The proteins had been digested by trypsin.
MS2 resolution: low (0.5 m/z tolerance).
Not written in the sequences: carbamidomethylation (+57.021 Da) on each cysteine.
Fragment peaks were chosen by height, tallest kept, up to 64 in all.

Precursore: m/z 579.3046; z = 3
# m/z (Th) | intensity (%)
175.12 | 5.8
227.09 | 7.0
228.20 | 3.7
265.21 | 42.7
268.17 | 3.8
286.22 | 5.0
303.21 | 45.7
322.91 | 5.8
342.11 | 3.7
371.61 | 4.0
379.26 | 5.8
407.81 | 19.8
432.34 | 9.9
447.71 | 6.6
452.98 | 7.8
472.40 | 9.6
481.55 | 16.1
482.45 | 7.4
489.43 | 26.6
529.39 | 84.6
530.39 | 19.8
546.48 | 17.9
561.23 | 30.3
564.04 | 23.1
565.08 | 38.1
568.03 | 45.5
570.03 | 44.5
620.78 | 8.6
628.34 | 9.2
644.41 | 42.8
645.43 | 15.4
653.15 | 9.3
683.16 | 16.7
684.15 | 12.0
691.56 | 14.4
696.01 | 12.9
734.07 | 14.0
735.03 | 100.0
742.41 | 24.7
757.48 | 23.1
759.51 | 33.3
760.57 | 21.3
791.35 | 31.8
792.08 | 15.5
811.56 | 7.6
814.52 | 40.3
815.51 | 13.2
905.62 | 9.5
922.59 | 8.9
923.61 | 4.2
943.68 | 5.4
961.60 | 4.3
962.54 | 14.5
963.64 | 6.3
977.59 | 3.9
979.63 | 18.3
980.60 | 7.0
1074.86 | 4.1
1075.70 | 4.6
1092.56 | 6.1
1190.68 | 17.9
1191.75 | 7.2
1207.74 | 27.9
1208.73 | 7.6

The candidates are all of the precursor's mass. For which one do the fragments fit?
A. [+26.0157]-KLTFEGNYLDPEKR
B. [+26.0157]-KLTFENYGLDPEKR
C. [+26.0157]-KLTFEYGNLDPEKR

[+26.0157]-KLTFENYGLDPEKR (B). Matched b and y fragment ions: 19 for A, 24 for B and 19 for C.

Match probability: 90%
Fragment ions:
y1+: 175.12
y4++: 265.21
b2+: 268.17
y2-NH3+: 286.22
y2+: 303.21
y5++: 322.91
y6++: 379.26
y7++ or y10+++: 407.81
y3+: 432.34
b7-H2O++: 452.98
b8-H2O++: 481.55
y8++: 489.43
y4+: 529.39
y4+ isotope: 530.39
y9++: 546.48
b5-NH3+: 628.34
y5+: 644.41
b11++: 653.15
y12++: 735.03
b6-NH3+: 742.41
y6+: 757.48
b6+: 759.51
b6+ isotope: 760.57
y13++: 791.35
y7+: 814.52
y7+ isotope: 815.51
b7+: 922.59
b7+ isotope: 923.61
b8-H2O+: 961.60
b8-NH3+: 962.54
b8-NH3+ isotope: 963.64
y8+: 977.59
b8+: 979.63
b8+ isotope: 980.60
b9-NH3+: 1075.70
b9+: 1092.56
b10-NH3+: 1190.68
b10-NH3+ isotope: 1191.75
b10+: 1207.74
b10+ isotope: 1208.73